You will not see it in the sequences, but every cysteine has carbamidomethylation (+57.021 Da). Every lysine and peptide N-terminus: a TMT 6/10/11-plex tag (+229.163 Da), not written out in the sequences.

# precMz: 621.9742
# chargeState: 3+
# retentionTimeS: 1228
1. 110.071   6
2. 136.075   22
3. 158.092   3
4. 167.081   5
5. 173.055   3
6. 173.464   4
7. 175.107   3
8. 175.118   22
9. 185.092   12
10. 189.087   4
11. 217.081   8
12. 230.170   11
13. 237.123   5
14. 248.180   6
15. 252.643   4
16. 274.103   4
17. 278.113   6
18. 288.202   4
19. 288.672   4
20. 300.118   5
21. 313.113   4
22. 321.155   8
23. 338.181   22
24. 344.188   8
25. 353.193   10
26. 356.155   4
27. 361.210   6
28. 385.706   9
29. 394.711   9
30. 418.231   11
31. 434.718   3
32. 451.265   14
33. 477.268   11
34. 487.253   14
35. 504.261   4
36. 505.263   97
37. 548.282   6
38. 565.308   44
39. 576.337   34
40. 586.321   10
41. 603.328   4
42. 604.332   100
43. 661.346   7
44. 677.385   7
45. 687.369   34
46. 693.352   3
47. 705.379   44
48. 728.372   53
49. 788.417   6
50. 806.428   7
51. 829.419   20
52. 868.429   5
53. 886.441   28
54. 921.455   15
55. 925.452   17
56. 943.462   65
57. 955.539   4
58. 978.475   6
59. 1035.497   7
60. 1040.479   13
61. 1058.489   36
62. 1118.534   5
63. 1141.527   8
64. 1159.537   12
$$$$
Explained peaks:
604.332: b4
505.263: b3
943.462: y8
728.372: y5
565.308: y4
705.379: b5
1058.489: y9
576.337: a4
687.369: b5-18
886.441: y7
338.181: y2
136.075: immonium Y
175.118: y1
829.419: y6
925.452: y8-18
921.455: b7
451.265: y3
487.253: b3-18
1040.479: y9-18
1159.537: y10
230.170: cleaved tag
477.268: a3
418.231: b2
586.321: b4-18
321.155: y2-17
1141.527: y10-18
217.081: int. TD
806.428: b6
1035.497: b9
677.385: a5
361.210: b1
548.282: y4-17
978.475: b8
278.113: int. YN
788.417: b6-18
1118.534: b10-18
868.429: y7-18
189.087: int. TD-28
274.103: int. TDG
173.055: int. DG
434.718: y7-18^2+
158.092: y1-17
Candidates:
1. MGSVTTDGGTYNIYR (99%)
Calculated mass: 1862.9036 Da; Mass error: -1.5 ppm; Matched intensity: 87%; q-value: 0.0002; Protein match: Endo-1,4-beta-xylanase (CTHT_0042130, G0SAF9); Protein positions: 116-130

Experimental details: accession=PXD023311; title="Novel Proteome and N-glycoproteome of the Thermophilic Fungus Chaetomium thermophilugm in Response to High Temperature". The sample derives from Thermochaetoides thermophila. The proteins were cleaved with trypsin. Instrument used: Q Exactive Plus. Fragmentation used: HCD.